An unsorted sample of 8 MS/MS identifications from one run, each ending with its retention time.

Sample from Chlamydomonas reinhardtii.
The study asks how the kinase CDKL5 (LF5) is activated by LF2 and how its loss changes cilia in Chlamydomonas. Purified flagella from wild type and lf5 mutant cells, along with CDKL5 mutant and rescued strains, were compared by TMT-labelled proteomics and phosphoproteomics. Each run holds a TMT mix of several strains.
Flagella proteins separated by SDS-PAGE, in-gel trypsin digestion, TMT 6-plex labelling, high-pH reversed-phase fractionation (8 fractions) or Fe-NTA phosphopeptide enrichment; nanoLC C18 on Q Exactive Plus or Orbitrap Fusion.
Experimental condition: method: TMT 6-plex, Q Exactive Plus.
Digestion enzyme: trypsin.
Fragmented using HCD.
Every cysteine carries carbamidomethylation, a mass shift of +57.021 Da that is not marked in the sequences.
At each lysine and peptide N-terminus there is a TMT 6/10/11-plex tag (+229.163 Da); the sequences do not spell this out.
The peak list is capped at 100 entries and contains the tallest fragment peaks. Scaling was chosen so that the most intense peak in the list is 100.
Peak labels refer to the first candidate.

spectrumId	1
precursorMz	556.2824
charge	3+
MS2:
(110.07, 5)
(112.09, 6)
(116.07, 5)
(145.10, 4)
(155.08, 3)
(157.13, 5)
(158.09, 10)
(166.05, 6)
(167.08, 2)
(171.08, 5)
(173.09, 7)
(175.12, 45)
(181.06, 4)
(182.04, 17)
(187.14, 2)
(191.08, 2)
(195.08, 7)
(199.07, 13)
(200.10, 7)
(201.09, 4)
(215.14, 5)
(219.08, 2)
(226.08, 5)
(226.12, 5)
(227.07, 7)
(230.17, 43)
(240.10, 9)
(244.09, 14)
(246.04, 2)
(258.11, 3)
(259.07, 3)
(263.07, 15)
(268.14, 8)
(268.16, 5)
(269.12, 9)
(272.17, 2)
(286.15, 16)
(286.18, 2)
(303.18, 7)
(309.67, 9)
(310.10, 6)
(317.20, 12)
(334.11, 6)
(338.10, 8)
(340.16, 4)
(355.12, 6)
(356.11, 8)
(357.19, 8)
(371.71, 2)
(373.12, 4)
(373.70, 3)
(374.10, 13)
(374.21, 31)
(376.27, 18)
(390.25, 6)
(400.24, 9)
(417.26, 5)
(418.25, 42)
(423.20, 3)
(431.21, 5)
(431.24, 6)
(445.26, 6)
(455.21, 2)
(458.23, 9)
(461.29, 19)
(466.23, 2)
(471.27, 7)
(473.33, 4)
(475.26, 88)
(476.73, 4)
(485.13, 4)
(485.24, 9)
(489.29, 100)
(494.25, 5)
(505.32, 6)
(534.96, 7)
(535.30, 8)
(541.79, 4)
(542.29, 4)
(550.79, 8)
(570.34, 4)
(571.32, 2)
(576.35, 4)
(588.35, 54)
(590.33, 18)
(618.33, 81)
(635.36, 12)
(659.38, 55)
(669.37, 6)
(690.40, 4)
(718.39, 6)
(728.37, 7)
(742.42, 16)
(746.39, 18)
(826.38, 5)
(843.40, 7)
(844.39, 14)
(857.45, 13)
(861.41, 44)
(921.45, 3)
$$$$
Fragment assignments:
immonium R-17 112.09
int. TA-28 145.10
int. TA-18 155.08
y1-17 158.09
int. TA 173.09
y1 175.12
int. LT-28 187.14
int. M(ox)A-28 191.08
int. AQ 200.10
int. AE 201.09
int. LT 215.14
int. M(ox)A 219.08
tag ion 230.17
int. EQ-18 240.10
int. QD 244.09
int. EQ 258.11
int. DM(ox) 263.07
int. ALT-18 268.16
y2-17 286.15
int. ALT 286.18
y2 303.18
b1 317.20
int. DM(ox)A 334.11
y3-17 357.19
y3 374.21
a2 390.25
b2-18 400.24
b2 418.25
y4-17 458.23
a3 461.29
b3-18 471.27
y4 475.26
b3 489.29
y5-18 570.34
y5-17 571.32
y5 588.35
a4 590.33
b4 618.33
y6 659.38
a5 718.39
b5-18 728.37
y7-64 742.42
b5 746.39
b6-18 843.40
b6-17 844.39
y8-64 857.45
b6 861.41
y8 921.45
Sequences that fit:
  STAEQDM(ox)ALTAQR, almost certain
Retention time: 156.5 min

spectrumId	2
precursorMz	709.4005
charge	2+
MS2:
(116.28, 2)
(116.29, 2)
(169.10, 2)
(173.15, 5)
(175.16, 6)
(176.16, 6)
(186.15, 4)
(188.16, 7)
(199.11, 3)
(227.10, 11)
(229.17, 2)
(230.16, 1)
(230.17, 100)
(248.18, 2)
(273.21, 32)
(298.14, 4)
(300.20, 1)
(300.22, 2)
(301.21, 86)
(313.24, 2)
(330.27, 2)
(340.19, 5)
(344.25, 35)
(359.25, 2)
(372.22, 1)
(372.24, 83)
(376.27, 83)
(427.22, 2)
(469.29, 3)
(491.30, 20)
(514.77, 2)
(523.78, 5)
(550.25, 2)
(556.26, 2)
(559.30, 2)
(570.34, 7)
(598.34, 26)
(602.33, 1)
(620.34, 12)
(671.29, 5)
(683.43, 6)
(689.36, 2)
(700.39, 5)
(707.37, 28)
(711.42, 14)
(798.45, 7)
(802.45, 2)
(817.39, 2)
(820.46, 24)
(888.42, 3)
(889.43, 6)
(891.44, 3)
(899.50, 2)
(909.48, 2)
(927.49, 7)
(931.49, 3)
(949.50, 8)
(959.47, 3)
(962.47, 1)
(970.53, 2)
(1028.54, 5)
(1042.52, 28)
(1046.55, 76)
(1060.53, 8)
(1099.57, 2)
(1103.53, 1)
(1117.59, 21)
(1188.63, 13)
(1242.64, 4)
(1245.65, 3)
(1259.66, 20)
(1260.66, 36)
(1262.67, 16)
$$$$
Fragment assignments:
int. AP 169.10
int. PE-28 199.11
int. PE 227.10
tag ion 230.17
a1 273.21
int. APE 298.14
b1 301.21
int. PEL 340.19
a2 344.25
y1-17 359.25
b2 372.24
y1 376.27
int. PELS 427.22
b3 469.29
y2 491.30
y7-18^2 514.77
y7^2 523.78
int. PELSE 556.26
y8^2 559.30
a4 570.34
b4 598.34
y3-18 602.33
y3 620.34
int. PELSED 671.29
a5 683.43
y4-18 689.36
p-18^2 700.39
y4 707.37
b5 711.42
b6 798.45
y5-18 802.45
y5 820.46
a7 899.50
b7-18 909.48
b7 927.49
y6-18 931.49
y6 949.50
y7-18 1028.54
b8 1042.52
y7 1046.55
y8-18 1099.57
y8 1117.59
Sequences that fit:
  AAPELSEDK, almost certain
Retention time: 197.1 min

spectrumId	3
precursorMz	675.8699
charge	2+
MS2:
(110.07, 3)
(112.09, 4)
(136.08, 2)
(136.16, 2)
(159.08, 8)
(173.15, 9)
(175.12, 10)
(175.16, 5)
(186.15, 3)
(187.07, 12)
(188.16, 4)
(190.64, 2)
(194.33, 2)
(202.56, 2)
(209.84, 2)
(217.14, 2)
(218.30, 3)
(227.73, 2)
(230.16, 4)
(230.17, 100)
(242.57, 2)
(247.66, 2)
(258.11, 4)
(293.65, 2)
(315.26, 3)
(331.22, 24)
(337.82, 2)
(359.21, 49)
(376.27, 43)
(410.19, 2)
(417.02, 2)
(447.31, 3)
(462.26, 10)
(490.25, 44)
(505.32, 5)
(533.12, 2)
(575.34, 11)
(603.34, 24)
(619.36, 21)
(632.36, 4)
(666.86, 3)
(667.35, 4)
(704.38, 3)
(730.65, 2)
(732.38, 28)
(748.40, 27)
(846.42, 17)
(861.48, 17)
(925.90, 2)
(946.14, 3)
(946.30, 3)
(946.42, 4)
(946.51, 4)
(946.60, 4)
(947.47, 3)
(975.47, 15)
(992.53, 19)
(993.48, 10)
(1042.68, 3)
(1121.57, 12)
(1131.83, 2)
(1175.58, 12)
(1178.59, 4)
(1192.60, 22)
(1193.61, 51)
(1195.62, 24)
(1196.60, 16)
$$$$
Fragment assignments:
tag ion 230.17
a1 331.22
b1 359.21
y1 376.27
a2 462.26
b2 490.25
y2 505.32
a3 575.34
b3 603.34
y3 619.36
p-18^2 666.86
p-17^2 667.35
a4 704.38
b4 732.38
y4 748.40
b5 846.42
y5 861.48
a6 947.47
b6 975.47
y6 992.53
Sequences that fit:
  EMIENEK, almost certain
Retention time: 191.2 min

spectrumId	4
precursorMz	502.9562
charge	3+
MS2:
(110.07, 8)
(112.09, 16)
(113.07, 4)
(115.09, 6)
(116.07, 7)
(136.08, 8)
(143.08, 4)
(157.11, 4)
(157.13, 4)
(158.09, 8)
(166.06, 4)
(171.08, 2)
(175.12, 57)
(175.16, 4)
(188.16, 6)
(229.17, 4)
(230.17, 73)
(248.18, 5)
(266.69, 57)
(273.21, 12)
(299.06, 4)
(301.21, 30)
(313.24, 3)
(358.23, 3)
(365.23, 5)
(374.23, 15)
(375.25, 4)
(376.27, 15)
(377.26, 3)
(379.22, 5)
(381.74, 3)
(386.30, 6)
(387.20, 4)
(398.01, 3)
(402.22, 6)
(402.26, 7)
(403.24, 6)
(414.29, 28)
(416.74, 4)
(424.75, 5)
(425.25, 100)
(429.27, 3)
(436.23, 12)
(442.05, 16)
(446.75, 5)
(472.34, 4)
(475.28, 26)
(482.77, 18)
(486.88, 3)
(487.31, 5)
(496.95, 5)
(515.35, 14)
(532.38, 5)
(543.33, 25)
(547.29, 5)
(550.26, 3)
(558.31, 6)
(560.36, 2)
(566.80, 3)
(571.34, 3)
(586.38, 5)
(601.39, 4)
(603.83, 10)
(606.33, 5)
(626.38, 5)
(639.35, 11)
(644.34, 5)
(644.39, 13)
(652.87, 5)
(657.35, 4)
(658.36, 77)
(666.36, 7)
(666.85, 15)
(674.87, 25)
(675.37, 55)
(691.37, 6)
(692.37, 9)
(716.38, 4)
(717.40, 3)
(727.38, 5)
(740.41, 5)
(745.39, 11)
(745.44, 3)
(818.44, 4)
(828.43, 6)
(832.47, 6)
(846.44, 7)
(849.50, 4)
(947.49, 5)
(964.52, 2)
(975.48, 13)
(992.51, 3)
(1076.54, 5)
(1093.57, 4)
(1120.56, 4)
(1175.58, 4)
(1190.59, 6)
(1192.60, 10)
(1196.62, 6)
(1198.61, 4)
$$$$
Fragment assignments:
immonium R-17 112.09
y1-18 157.11
y1-17 158.09
y1 175.12
tag ion 230.17
y2^2 266.69
a1 273.21
b1 301.21
y4^2 381.74
a2 386.30
b2 414.29
y5-17^2 416.74
y5^2 425.25
y6^2 482.77
int. EK 487.31
p-18^3 496.95
y2 532.38
b3 543.33
y7^2 547.29
y8^2 603.83
y3-17 644.39
b4 658.36
a5 717.40
b5-18 727.38
b5 745.39
y4-17 745.44
a6 818.44
b6-18 828.43
y5-17 832.47
b6 846.44
y5 849.50
y6-17 947.49
y6 964.52
b7 975.48
y7-17 1076.54
y7 1093.57
Sequences that fit:
  AIEDSTEKR, almost certain
Retention time: 143.4 min

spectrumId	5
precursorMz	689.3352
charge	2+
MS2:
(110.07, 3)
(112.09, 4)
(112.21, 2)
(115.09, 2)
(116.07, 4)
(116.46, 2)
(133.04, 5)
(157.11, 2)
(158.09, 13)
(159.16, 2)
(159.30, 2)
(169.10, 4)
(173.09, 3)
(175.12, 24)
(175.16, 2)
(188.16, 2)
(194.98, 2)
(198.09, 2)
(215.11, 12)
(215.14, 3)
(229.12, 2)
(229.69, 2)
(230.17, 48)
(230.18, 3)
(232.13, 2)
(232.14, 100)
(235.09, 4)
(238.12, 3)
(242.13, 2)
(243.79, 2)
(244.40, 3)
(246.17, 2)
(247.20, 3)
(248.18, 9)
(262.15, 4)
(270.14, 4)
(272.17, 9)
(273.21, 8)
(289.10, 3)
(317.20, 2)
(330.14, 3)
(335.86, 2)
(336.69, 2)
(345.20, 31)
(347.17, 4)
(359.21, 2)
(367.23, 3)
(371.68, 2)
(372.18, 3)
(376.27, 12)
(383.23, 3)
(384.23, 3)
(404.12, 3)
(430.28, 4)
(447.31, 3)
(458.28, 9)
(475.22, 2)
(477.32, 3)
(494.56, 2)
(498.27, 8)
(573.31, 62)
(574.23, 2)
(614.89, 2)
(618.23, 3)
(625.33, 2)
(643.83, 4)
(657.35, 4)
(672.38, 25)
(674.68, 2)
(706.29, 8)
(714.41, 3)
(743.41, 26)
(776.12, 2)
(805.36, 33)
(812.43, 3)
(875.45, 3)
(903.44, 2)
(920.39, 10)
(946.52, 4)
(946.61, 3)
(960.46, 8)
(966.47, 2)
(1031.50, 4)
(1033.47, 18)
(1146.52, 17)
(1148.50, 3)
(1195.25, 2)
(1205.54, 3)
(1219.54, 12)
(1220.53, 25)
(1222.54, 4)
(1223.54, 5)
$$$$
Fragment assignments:
immonium R-17 112.09
immonium C(cam) 133.04
y1-18 157.11
y1-17 158.09
y1 175.12
y2-17 215.11
int. ID 229.12
tag ion 230.17
y2 232.14
y5^2 238.12
int. ACG 289.10
a1 317.20
y3-17 330.14
b1 345.20
y3 347.17
int. CGAD 404.12
a2 430.28
b2 458.28
y5 475.22
b3 573.31
y6-17 618.23
b4 672.38
y7 706.29
b5 743.41
y8 805.36
a6 875.45
b6 903.44
y9 920.39
b7 960.46
b8 1031.50
y10 1033.47
b9 1146.52
Sequences that fit:
  DIDVACGADGR, almost certain
Retention time: 186.3 min

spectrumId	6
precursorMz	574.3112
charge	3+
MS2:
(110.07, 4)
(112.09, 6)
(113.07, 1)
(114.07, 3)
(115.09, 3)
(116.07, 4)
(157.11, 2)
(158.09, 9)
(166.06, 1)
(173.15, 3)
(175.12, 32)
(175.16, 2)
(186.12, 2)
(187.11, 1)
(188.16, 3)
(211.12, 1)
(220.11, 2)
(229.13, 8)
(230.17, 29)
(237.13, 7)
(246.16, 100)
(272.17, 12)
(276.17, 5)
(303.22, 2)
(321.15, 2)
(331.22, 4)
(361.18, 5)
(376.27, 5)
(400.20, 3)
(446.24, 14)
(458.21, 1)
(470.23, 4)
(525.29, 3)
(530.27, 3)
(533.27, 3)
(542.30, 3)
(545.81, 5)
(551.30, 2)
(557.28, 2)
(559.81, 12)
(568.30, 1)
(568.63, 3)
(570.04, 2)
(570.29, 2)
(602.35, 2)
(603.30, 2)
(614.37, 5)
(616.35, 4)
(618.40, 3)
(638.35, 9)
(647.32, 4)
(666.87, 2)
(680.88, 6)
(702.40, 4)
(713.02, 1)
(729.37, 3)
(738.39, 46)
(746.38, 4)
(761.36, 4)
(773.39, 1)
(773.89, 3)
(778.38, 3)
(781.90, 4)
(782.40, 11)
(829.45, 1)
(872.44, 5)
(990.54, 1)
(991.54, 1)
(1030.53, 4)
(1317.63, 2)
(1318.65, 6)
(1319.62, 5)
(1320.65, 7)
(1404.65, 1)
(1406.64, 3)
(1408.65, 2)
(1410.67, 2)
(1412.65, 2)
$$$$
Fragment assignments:
immonium R-17 112.09
y1-18 157.11
y1-17 158.09
y1 175.12
y2-17 229.13
tag ion 230.17
y2 246.16
a1 303.22
b1 331.22
y3 361.18
b2 446.24
b3 533.27
b6-17^2 551.30
b6^2 559.81
p-18^3 568.30
p-17^3 568.63
y5 603.30
b7^2 616.35
y9^2 638.35
b4 647.32
b8^2 680.88
b9^2 738.39
b5 761.36
Sequences that fit:
  TDSNNKLEDAR, almost certain
Retention time: 152.3 min

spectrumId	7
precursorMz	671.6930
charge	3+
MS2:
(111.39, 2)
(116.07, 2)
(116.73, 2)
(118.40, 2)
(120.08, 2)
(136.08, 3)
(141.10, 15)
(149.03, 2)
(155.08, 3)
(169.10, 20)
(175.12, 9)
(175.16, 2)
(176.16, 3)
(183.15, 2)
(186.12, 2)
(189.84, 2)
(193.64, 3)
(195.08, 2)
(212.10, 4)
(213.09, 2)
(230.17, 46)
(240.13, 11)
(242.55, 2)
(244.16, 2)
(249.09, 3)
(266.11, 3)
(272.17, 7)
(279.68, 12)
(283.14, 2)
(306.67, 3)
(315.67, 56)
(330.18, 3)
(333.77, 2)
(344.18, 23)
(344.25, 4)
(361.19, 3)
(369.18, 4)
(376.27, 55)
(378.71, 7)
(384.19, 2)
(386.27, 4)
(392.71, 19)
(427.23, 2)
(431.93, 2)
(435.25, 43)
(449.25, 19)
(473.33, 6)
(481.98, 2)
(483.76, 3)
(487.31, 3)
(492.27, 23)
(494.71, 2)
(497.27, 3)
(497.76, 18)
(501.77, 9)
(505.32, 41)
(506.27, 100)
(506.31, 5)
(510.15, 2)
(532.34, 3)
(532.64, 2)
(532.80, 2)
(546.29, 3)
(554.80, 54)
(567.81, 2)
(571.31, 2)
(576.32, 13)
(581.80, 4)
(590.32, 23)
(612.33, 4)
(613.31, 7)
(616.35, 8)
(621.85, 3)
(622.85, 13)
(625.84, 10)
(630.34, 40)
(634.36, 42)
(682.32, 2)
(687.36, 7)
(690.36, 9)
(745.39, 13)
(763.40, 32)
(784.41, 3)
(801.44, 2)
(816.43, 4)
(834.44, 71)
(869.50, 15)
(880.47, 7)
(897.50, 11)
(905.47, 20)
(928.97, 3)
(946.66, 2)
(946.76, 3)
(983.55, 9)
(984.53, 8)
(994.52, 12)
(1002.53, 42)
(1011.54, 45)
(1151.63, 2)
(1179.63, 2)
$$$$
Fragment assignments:
int. PA-28 141.10
int. GP 155.08
int. PA 169.10
b1^2 193.64
int. NP 212.10
tag ion 230.17
int. PAA 240.13
int. NPA 283.14
b3-18^2 306.67
b3^2 315.67
b4^2 344.18
int. PAAE 369.18
y1 376.27
b5-17^2 384.19
b1 386.27
b5^2 392.71
b6^2 449.25
y2-18 487.31
b7-18^2 497.27
b7-17^2 497.76
y7^2 501.77
y2 505.32
b7^2 506.27
b8-17^2 546.29
b8^2 554.80
b9-17^2 581.80
b9^2 590.32
b3-17 613.31
y3-18 616.35
b10^2 625.84
b3 630.34
y3 634.36
b4 687.36
b11^2 690.36
y4-18 745.39
y4 763.40
b5 784.41
y5-18 816.43
y5 834.44
a6 869.50
b6-17 880.47
b6 897.50
y6 905.47
a7 983.55
b7-17 994.52
y7 1002.53
b7 1011.54
a9 1151.63
b9 1179.63
Sequences that fit:
  REDGPLNPAAEEEK, almost certain
Retention time: 191.5 min

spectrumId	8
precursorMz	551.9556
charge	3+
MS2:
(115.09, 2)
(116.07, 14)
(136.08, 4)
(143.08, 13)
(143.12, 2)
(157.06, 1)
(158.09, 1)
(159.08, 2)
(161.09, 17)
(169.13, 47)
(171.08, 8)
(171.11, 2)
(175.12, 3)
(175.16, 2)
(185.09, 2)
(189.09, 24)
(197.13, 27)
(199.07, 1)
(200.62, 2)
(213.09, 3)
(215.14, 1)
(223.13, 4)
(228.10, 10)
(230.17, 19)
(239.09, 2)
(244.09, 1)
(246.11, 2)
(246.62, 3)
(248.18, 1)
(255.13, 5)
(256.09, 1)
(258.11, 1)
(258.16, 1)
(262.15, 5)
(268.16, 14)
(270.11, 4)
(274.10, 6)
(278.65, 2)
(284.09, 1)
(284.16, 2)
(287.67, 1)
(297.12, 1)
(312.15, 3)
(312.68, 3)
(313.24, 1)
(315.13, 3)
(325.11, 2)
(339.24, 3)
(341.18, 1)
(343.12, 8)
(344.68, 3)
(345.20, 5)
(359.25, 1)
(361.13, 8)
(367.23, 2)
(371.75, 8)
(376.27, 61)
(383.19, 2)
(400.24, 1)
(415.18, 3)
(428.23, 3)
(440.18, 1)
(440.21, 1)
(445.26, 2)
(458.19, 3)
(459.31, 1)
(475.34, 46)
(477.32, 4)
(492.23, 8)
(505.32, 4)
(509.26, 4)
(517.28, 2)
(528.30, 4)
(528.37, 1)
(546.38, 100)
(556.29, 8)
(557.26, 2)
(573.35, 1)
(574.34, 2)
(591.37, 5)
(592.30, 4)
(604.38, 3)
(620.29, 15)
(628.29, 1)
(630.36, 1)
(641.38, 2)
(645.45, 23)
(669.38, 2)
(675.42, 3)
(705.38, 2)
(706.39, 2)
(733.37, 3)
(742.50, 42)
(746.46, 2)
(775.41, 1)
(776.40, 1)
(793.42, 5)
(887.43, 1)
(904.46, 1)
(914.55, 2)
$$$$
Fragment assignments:
tag ion 230.17
y3-17^2 287.67
b1 345.20
y1-17 359.25
y1 376.27
b2-64 428.23
y2-18 459.31
y2 477.32
b2 492.23
b3-64 556.29
y3-18 573.35
y3-17 574.34
y3 591.37
a3 592.30
b3 620.29
b4-64 669.38
a4 705.38
y4 706.39
b4 733.37
y5-18 775.41
y5-17 776.40
y5 793.42
y6-17 904.46
Sequences that fit:
  DM(ox)QIQSDNTK, almost certain
Retention time: 148.8 min